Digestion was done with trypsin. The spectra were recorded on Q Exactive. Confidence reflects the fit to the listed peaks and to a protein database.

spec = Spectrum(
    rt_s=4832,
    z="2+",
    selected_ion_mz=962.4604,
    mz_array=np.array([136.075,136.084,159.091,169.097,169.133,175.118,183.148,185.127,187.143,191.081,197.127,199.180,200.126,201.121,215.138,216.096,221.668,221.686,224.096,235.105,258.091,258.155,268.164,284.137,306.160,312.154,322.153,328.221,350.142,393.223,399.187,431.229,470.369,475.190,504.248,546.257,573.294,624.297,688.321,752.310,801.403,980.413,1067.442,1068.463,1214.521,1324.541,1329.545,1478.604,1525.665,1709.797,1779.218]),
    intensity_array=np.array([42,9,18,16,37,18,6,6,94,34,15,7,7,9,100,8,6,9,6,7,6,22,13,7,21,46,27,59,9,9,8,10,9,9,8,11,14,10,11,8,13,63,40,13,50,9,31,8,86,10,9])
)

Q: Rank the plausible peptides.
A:
  TILAPVDFSPC(cam)SNEAFR | 0.99

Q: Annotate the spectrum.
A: 169.097 is internal-AP, 175.118 is y1, 185.127 is internal-LA, 187.143 is a2, 197.127 is b2-H2O, 215.138 is b2, 235.105 is internal-FS, 258.091 is internal-PC(cam), 268.164 is internal-APV, 312.154 is internal-PVD, 328.221 is b3, 393.223 is y3, 504.248 is y4-H2O, 980.413 is y8, 1067.442 is y9, 1214.521 is y10, 1329.545 is y11, 1525.665 is y13, 1709.797 is y15

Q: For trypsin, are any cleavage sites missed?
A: No missed sites.